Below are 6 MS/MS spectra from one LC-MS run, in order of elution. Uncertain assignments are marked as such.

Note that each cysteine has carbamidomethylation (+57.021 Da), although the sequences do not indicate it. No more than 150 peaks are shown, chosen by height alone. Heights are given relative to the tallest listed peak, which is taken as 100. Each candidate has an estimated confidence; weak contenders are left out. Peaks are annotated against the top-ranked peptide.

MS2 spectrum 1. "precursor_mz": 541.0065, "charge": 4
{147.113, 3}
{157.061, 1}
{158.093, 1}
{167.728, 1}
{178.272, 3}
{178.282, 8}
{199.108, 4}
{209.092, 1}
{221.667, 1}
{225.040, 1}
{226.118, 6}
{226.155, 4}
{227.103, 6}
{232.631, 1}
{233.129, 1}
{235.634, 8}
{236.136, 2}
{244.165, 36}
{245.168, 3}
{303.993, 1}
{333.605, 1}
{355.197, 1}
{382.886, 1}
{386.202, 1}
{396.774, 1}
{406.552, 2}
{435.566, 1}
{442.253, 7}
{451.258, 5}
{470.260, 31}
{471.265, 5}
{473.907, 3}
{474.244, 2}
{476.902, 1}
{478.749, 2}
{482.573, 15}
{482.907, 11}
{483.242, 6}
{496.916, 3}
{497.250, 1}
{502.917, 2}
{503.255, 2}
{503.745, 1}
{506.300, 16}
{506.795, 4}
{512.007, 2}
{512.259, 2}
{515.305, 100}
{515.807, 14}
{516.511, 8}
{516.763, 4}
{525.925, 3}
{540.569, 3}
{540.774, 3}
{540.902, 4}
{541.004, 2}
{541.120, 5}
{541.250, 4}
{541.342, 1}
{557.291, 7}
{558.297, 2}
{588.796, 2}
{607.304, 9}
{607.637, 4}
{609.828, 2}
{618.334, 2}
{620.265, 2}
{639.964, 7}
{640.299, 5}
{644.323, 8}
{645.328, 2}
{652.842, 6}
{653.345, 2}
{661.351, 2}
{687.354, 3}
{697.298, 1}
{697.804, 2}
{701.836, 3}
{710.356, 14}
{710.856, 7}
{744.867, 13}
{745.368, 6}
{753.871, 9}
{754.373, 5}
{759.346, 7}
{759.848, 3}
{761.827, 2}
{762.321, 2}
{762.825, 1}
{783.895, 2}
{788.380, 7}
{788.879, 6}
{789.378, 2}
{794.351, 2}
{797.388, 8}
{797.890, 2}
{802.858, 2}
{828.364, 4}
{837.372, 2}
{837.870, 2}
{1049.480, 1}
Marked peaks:
| m/z | ion |
|---|---|
| 147.113 | y1 |
| 244.165 | y2 |
| 470.260 | y4 |
| 235.634 | y4 2+ |
| 557.291 | y5 |
| 644.323 | y6 |
| 759.346 | y7 |
| 761.827 | y14 2+ |
| 618.334 | b12 2+ |
| 701.836 | b13 2+ |
| 802.858 | b15 2+ |
| 226.155 | y2-H2O |
| 355.197 | y3-H2O |
| 828.364 | y8-H3PO4 |
| 226.118 | b2-H2O |
| 227.103 | b2-NH3 |
| 652.842 | b13-H3PO4 2+ |
| 710.356 | b14-H3PO4 2+ |
| 753.871 | b15-H3PO4 2+ |
| 794.351 | b15-NH3 2+ |
| 797.388 | b16-H3PO4 2+ |
| 837.372 | b16-H2O 2+ |
| 837.870 | b16-NH3 2+ |
| 516.511 | p-H3PO4 4+ |
| 541.004 | p 4+ |
| 236.136 | y4 2+ M+1 |
| 245.168 | y2 M+1 |
| 471.265 | y4 M+1 |
| 516.763 | p-H3PO4 4+ M+1 |
| 541.250 | p 4+ M+1 |
| 558.297 | y5 M+1 |
| 645.328 | y6 M+1 |
| 653.345 | b13-H3PO4 2+ M+1 |
| 710.856 | b14-H3PO4 2+ M+1 |
| 754.373 | b15-H3PO4 2+ M+1 |
| 797.890 | b16-H3PO4 2+ M+1 |
Proposed peptide: DKPRAAPRAQSGS(ph)DSSPEPK [50%]; DKPRAAPRAQS(ph)GSDSSPEPK [35%]; other [15%]
From protein: Serine/arginine repetitive matrix protein 2 (SRRM2, Q9UQ35)
Position in protein: 1606-1625

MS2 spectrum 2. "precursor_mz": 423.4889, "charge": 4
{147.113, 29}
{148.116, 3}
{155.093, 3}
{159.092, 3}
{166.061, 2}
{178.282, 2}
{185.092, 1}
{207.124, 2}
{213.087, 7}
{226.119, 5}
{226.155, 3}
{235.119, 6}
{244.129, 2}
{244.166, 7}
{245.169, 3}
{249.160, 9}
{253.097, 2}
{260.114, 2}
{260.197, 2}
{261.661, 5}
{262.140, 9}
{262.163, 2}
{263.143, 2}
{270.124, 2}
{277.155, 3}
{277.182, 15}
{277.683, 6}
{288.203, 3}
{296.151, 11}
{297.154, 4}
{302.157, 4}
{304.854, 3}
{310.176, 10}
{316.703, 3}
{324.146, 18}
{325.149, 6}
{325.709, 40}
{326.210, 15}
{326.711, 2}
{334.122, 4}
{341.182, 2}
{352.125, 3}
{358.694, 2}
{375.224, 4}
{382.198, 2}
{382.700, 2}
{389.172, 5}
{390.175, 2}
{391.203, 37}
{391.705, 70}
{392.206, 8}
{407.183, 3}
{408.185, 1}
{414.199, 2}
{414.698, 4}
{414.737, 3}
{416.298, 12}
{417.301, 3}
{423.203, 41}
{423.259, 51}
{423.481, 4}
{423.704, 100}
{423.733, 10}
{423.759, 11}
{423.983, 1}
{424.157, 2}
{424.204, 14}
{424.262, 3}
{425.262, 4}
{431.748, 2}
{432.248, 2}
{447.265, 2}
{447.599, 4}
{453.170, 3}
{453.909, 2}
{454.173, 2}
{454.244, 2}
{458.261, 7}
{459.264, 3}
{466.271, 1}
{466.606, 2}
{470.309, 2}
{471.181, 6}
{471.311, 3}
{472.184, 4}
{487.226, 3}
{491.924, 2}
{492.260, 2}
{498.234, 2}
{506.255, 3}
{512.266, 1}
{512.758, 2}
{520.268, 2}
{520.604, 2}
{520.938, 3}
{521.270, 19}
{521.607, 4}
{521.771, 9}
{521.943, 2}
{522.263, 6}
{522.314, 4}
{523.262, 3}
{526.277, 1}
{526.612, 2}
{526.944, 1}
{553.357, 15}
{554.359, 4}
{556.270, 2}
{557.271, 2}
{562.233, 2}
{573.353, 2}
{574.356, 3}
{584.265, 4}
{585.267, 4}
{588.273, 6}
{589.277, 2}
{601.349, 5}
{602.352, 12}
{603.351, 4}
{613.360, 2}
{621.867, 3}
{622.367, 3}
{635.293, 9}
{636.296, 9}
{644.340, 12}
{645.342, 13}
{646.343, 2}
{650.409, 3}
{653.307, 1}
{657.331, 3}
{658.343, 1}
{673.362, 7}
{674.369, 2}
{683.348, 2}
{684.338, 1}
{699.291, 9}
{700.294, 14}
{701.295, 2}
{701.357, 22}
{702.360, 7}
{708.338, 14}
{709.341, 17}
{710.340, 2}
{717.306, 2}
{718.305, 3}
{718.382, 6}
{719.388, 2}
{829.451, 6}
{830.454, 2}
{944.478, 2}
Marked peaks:
| m/z | ion |
|---|---|
| 147.113 | y1 |
| 416.298 | y3 |
| 553.357 | y4 |
| 277.182 | y4 2+ |
| 650.409 | y5 |
| 325.709 | y5 2+ |
| 431.748 | y7 2+ |
| 487.226 | b4 |
| 588.273 | b5 |
| 701.357 | b6 |
| 829.451 | b7 |
| 277.155 | b7 3+ |
| 521.270 | b9 2+ |
| 683.348 | b6-H2O |
| 684.338 | b6-NH3 |
| 512.266 | b9-H2O 2+ |
| 512.758 | b9-NH3 2+ |
| 673.362 | a6 |
| 341.182 | internal KPD |
| 148.116 | y1 M+1 |
| 277.683 | y4 2+ M+1 |
| 326.210 | y5 2+ M+1 |
| 326.711 | y5 2+ M+2 |
| 417.301 | y3 M+1 |
| 432.248 | y7 2+ M+1 |
| 521.771 | b9 2+ M+1 |
| 554.359 | y4 M+1 |
| 589.277 | b5 M+1 |
| 674.369 | a6 M+1 |
| 702.360 | b6 M+1 |
| 830.454 | b7 M+1 |
Proposed peptide: (carb)-GRTETLKPDPHLRK [80%]; other [20%]

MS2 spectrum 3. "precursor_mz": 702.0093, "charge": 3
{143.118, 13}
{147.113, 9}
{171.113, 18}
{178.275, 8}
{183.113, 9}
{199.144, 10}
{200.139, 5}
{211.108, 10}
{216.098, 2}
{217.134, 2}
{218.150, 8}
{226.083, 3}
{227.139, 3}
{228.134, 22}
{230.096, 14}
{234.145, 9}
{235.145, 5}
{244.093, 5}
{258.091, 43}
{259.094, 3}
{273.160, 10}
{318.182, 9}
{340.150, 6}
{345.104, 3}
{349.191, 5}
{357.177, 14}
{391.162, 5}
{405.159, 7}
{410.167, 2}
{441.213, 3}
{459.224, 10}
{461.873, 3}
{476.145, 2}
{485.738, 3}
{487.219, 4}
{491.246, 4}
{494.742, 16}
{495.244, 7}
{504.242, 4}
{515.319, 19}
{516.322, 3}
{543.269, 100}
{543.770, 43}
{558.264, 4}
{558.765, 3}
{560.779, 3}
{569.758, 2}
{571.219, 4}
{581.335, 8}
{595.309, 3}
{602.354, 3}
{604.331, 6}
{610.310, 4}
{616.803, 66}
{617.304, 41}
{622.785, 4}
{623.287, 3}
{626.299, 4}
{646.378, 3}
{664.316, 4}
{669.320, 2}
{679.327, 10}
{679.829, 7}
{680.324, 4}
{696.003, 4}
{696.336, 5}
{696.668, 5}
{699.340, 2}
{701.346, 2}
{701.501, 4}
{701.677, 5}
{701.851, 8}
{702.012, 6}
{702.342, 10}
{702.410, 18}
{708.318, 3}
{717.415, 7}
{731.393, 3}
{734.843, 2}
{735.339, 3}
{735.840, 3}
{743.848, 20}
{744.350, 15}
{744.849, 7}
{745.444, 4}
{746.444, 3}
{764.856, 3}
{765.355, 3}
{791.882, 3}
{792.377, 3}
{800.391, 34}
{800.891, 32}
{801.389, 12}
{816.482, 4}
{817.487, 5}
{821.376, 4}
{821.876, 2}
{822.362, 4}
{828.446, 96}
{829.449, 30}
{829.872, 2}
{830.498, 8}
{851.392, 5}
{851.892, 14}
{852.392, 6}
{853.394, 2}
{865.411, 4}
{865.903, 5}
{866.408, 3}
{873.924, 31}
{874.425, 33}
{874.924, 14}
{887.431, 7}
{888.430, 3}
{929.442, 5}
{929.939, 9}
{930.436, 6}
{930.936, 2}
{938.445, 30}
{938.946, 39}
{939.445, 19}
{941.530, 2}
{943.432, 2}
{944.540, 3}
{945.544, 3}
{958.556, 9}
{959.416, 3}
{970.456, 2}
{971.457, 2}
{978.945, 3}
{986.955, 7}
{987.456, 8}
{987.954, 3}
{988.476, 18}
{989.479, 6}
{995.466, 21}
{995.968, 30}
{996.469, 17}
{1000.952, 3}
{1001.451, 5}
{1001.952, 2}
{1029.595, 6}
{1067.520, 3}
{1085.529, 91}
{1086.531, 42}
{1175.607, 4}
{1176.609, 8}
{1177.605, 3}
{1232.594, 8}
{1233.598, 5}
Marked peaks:
| m/z | ion |
|---|---|
| 147.113 | y1 |
| 218.150 | y2 |
| 349.191 | y3 |
| 708.318 | y6 |
| 822.362 | y7 |
| 959.416 | y8 |
| 558.264 | y9 2+ |
| 622.785 | y10 2+ |
| 679.327 | y11 2+ |
| 743.848 | y12 2+ |
| 800.391 | y13 2+ |
| 873.924 | y14 2+ |
| 938.445 | y15 2+ |
| 995.466 | y16 2+ |
| 228.134 | b2 |
| 357.177 | b3 |
| 504.242 | b4 |
| 943.432 | b15 2+ |
| 734.843 | y12-H2O 2+ |
| 735.339 | y12-NH3 2+ |
| 791.882 | y13-NH3 2+ |
| 865.411 | y14-NH3 2+ |
| 929.442 | y15-H2O 2+ |
| 929.939 | y15-NH3 2+ |
| 986.955 | y16-NH3 2+ |
| 211.108 | b2-NH3 |
| 340.150 | b3-NH3 |
| 487.219 | b4-NH3 |
| 200.139 | a2 |
| 696.003 | p-NH3 3+ |
| 701.677 | p 3+ |
| 391.162 | internal NEF |
| 558.765 | y9 2+ M+1 |
| 623.287 | y10 2+ M+1 |
| 679.829 | y11 2+ M+1 |
| 680.324 | y11 2+ M+2 |
| 696.336 | p-NH3 3+ M+1 |
| 696.668 | p-NH3 3+ M+2 |
| 702.012 | p 3+ M+1 |
| 702.342 | p 3+ M+2 |
| 735.840 | y12-NH3 2+ M+1 |
| 744.350 | y12 2+ M+1 |
| 744.849 | y12 2+ M+2 |
| 792.377 | y13-NH3 2+ M+1 |
| 800.891 | y13 2+ M+1 |
| 801.389 | y13 2+ M+2 |
| 874.425 | y14 2+ M+1 |
| 874.924 | y14 2+ M+2 |
| 930.436 | y15-NH3 2+ M+1 |
| 930.936 | y15-NH3 2+ M+2 |
| 938.946 | y15 2+ M+1 |
| 939.445 | y15 2+ M+2 |
| 987.456 | y16-NH3 2+ M+1 |
| 987.954 | y16-NH3 2+ M+2 |
| 995.968 | y16 2+ M+1 |
| 996.469 | y16 2+ M+2 |
Proposed peptide: LNEFLELERHNNNMMAK as its M+1 isotope [99%]
Share of listed intensity explained: 36%
From protein: Cytospin-B (SPECC1, Q5M775)
Position in protein: 519-535
Stretches of unproven order: N12-M14

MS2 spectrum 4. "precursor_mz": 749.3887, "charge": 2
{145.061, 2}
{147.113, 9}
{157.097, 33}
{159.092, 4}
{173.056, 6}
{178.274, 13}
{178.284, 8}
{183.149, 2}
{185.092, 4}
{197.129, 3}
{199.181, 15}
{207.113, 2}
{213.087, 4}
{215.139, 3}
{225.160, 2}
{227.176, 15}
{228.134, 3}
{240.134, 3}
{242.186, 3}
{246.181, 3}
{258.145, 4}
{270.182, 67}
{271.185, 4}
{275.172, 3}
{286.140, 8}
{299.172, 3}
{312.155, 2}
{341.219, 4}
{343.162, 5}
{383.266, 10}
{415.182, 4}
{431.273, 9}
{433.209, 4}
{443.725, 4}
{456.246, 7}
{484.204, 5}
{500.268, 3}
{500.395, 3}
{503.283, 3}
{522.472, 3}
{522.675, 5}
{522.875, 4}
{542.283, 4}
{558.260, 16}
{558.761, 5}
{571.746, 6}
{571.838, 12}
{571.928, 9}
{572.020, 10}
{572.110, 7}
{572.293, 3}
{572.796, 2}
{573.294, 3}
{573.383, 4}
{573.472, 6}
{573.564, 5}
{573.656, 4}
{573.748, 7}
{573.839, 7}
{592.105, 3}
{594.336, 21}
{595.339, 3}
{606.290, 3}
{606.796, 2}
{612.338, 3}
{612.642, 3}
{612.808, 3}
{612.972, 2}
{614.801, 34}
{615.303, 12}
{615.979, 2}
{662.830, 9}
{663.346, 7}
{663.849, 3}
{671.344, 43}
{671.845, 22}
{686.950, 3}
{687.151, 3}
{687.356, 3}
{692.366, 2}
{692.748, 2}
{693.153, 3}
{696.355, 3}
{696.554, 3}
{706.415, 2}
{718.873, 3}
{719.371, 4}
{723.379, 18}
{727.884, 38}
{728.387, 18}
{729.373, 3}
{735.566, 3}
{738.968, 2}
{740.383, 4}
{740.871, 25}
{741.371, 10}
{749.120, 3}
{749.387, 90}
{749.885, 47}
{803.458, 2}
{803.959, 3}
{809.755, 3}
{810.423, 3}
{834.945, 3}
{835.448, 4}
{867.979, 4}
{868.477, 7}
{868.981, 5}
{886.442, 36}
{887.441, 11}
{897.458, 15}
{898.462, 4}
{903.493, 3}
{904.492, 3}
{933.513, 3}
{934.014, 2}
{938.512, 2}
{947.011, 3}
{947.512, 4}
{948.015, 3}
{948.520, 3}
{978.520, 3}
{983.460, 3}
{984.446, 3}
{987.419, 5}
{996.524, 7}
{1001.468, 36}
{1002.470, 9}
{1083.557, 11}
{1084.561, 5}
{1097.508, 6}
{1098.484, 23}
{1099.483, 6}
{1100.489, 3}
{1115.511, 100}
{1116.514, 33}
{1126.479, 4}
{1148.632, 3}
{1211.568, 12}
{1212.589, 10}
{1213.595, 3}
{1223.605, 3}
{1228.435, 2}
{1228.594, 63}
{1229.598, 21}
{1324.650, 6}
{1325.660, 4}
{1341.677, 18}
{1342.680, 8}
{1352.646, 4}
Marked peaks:
| m/z | ion |
|---|---|
| 147.113 | y1 |
| 275.172 | y2 |
| 431.273 | y3 |
| 594.336 | y4 |
| 723.379 | y5 |
| 886.442 | y6 |
| 443.725 | y6 2+ |
| 1001.468 | y7 |
| 1115.511 | y8 |
| 558.260 | y8 2+ |
| 1228.594 | y9 |
| 614.801 | y9 2+ |
| 1341.677 | y10 |
| 671.344 | y10 2+ |
| 157.097 | b1 |
| 270.182 | b2 |
| 383.266 | b3 |
| 612.338 | b5 |
| 1223.605 | b9 |
| 258.145 | y2-NH3 |
| 983.460 | y7-H2O |
| 984.446 | y7-NH3 |
| 1097.508 | y8-H2O |
| 1098.484 | y8-NH3 |
| 1211.568 | y9-NH3 |
| 606.290 | y9-NH3 2+ |
| 1324.650 | y10-NH3 |
| 662.830 | y10-NH3 2+ |
| 242.186 | a2 |
| 740.383 | p-H2O 2+ |
| 740.871 | p-NH3 2+ |
| 749.387 | p 2+ |
| 199.181 | internal LL-CO |
| 227.176 | internal LL |
| 228.134 | internal LN |
| 341.219 | internal LLN |
| 343.162 | internal LND |
| 456.246 | internal LLND |
| 271.185 | b2 M+1 |
| 558.761 | y8 2+ M+1 |
| 595.339 | y4 M+1 |
| 606.796 | y9-NH3 2+ M+1 |
| 615.303 | y9 2+ M+1 |
| 671.845 | y10 2+ M+1 |
| 741.371 | p-NH3 2+ M+1 |
| 749.885 | p 2+ M+1 |
| 887.441 | y6 M+1 |
| 1002.470 | y7 M+1 |
| 1099.483 | y8-NH3 M+1 |
| 1100.489 | y8-NH3 M+2 |
| 1116.514 | y8 M+1 |
| 1229.598 | y9 M+1 |
| 1325.660 | y10-NH3 M+1 |
| 1342.680 | y10 M+1 |
Proposed peptide: (carb)-ILLNDYEYRQK [85%]; other [15%]
Share of listed intensity explained: 68%
Stretches of unproven order: none

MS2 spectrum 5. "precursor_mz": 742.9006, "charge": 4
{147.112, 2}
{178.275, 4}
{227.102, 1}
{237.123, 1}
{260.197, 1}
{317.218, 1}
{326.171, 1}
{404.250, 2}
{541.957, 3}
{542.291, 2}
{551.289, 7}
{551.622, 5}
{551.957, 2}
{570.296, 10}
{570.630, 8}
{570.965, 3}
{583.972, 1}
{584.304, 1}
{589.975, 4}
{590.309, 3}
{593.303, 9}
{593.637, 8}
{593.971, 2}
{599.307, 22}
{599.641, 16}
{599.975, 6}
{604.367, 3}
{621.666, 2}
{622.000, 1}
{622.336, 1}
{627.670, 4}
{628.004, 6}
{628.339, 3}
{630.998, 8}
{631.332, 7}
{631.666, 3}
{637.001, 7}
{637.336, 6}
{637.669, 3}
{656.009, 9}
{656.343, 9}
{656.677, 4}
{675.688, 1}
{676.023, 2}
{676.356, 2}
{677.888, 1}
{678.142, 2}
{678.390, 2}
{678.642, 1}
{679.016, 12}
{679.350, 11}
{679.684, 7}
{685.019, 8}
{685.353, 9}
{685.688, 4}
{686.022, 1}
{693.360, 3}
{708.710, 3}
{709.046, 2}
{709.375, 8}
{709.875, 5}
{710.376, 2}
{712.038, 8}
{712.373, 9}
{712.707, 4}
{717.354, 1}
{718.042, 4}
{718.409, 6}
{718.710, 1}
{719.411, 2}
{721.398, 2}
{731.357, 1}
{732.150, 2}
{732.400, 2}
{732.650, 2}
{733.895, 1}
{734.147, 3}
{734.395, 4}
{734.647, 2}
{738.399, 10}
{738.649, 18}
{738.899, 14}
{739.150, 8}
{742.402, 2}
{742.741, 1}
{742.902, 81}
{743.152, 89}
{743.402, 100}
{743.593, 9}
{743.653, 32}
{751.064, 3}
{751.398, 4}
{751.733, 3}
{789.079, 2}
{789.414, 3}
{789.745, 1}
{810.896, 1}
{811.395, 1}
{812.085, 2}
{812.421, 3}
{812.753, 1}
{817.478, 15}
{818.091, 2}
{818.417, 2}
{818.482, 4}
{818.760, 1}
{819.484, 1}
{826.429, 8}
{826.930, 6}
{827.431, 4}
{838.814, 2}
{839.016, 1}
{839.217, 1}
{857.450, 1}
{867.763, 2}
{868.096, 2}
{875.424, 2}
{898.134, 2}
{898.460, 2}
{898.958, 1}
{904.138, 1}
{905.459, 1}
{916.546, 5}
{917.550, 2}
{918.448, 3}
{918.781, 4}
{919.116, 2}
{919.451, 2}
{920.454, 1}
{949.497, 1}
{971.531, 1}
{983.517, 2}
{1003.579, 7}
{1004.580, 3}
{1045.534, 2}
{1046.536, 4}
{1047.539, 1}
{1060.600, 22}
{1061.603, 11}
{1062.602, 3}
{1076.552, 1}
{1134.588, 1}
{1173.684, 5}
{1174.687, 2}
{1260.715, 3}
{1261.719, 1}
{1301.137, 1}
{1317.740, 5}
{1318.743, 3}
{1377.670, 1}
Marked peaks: no ion series assigned
Proposed peptide: unknown

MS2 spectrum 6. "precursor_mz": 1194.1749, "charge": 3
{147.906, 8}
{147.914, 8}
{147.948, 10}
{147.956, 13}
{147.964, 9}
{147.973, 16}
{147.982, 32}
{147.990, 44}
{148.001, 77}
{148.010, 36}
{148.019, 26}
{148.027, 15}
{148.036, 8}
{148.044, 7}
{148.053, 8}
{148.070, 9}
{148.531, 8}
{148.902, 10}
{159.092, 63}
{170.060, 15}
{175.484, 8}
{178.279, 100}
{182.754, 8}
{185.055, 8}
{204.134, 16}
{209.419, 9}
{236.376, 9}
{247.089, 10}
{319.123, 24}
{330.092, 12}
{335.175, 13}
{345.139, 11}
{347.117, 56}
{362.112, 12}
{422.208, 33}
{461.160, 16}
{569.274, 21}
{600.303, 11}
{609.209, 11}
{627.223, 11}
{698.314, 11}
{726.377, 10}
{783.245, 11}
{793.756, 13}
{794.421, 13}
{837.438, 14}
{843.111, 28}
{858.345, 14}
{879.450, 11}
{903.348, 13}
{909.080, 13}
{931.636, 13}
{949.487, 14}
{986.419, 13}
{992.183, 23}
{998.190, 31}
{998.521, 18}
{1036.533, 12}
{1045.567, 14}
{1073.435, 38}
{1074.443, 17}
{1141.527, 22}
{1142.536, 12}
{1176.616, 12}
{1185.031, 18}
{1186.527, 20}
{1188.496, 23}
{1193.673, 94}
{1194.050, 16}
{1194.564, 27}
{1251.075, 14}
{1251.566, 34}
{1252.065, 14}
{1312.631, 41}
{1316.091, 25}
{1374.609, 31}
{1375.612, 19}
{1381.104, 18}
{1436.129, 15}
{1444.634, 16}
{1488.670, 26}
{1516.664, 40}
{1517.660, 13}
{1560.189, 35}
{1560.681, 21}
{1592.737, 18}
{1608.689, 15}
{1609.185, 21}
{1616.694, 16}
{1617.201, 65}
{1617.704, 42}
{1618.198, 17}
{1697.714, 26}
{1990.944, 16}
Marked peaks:
| m/z | ion |
|---|---|
| 204.134 | y2 |
| 335.175 | y3 |
| 422.208 | y4 |
| 569.274 | y5 |
| 698.314 | y6 |
| 858.345 | y7 |
| 986.419 | y8 |
| 1073.435 | y9 |
| 1186.527 | y10 |
| 1374.609 | y12 |
| 1141.527 | y19 2+ |
| 1251.566 | y21 2+ |
| 1316.091 | y22 2+ |
| 1444.634 | y24 2+ |
| 1516.664 | y26 2+ |
| 1560.189 | y27 2+ |
| 1617.201 | y28 2+ |
| 347.117 | b2 |
| 461.160 | b3 |
| 1436.129 | y24-NH3 2+ |
| 1608.689 | y28-NH3 2+ |
| 1188.496 | b20-H2O 2+ |
| 319.123 | a2 |
| 345.139 | internal SQE |
| 362.112 | internal CNS |
| 159.092 | W immonium |
| 1074.443 | y9 M+1 |
| 1252.065 | y21 2+ M+1 |
| 1375.612 | y12 M+1 |
| 1560.681 | y27 2+ M+1 |
| 1609.185 | y28-NH3 2+ M+1 |
| 1617.704 | y28 2+ M+1 |
| 1618.198 | y28 2+ M+2 |
Proposed peptide: WCNSGSQEEGYSQYQ(deam)RMLSTLSQCEFSMGK as its M+1 isotope [45%]; WCNSGSQEEGYSQ(deam)YQRMLSTLSQCEFSMGK as its M+1 isotope [40%]

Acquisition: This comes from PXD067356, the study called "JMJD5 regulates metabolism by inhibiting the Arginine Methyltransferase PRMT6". The study's record names Homo sapiens and Mus musculus. Sample conditions: genotype: JMJD5 catalytically dead mutant. Cleaved with trypsin. The measurements used Orbitrap Fusion Lumos as the mass spectrometer and HCD for fragmentation.